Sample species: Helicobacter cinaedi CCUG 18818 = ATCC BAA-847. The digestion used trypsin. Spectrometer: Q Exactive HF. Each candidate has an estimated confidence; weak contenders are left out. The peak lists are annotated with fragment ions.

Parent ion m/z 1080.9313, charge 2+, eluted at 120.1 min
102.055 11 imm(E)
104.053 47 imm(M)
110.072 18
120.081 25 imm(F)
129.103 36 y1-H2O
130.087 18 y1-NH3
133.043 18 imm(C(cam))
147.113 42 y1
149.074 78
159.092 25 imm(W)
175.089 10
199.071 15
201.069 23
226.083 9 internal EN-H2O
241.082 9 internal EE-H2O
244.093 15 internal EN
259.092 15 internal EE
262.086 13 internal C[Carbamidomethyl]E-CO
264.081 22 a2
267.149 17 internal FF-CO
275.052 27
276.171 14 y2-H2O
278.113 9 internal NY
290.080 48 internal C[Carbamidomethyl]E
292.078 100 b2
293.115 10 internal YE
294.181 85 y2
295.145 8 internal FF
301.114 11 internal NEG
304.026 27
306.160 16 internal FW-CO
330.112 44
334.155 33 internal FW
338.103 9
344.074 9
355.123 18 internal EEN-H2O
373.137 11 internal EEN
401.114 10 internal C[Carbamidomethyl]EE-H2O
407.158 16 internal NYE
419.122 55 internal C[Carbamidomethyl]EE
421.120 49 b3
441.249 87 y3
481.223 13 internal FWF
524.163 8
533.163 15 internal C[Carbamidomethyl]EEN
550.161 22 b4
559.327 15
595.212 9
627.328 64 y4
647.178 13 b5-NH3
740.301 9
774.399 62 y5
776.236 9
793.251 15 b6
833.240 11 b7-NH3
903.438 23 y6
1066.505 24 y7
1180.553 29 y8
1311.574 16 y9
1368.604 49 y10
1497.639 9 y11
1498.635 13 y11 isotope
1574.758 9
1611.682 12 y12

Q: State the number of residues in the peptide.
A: It has 16 residues.

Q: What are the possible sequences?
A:
- MC[Carbamidomethyl]EENEGMNYEFWFFK (firm, 99%)